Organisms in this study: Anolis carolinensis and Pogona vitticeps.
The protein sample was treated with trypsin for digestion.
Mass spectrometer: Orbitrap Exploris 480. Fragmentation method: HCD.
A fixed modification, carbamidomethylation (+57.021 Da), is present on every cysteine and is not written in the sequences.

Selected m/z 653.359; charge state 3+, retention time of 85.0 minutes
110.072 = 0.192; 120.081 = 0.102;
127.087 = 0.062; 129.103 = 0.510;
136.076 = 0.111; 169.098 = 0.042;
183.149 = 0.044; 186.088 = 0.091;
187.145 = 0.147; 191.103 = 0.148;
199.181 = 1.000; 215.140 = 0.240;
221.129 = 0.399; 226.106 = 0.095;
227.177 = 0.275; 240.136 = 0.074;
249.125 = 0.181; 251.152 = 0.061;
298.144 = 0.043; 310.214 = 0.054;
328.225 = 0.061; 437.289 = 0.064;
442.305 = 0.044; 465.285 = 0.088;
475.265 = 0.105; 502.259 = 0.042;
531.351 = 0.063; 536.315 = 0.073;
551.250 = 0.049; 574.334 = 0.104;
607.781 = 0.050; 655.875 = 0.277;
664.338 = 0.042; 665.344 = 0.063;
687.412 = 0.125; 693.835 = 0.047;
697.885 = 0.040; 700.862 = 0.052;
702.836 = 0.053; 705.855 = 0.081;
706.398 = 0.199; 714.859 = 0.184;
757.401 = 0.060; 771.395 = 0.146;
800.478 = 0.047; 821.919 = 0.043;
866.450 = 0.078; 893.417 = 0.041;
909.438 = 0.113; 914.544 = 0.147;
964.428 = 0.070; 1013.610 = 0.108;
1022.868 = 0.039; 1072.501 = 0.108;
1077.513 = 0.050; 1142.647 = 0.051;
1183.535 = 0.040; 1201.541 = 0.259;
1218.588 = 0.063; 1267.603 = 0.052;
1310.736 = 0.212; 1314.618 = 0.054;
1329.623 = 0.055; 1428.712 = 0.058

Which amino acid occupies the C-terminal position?
Arginine, symbol R.

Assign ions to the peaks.
475.265 y4, 574.334 y5, 687.412 y6, 914.544 y8, 1013.610 y9, 1142.647 y10, 1310.736 y12, 655.875 y12(2+), 706.398 y13(2+), 249.125 b2, 697.885 y13-17(2+), 221.129 a2, 120.081 imm F

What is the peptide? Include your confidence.
TFANITPAEVNILVGKDR
How sure: high

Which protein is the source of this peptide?
Profilin (PFN1, A0A6J0U4B4, Pogona vitticeps), residues 39 to 56.

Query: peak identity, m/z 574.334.
m/z 574.334 is identified as y5, representing the last 5 residues (VGKDR), charge 1+.